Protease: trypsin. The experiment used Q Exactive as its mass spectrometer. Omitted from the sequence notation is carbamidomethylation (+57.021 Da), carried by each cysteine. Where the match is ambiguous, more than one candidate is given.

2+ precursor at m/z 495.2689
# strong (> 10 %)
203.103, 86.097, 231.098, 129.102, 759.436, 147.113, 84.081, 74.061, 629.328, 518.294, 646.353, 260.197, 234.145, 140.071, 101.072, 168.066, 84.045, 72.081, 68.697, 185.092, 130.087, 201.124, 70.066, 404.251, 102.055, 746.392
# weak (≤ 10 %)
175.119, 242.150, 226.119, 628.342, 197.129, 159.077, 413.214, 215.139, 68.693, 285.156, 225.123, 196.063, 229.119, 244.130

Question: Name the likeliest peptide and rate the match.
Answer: TEIQNGLSK, probability 0.99

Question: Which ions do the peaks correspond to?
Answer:
* 74.061 = a1
* 84.045 = imm E-H2O
* 84.081 = imm K-NH3
* 86.097 = imm L/I
* 101.072 = imm Q
* 102.055 = imm E
* 129.102 = y1-H2O
* 130.087 = y1-NH3
* 147.113 = y1
* 201.124 = LS internal
* 203.103 = a2
* 231.098 = b2
* 234.145 = y2
* 242.150 = IQ internal
* 285.156 = NGL internal
* 404.251 = y4
* 413.214 = IQNG internal
* 518.294 = y5
* 628.342 = y6-H2O
* 629.328 = y6-NH3
* 646.353 = y6
* 759.436 = y7

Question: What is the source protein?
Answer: hexokinase (hk1, Q7ZUM3), residues 493 to 501.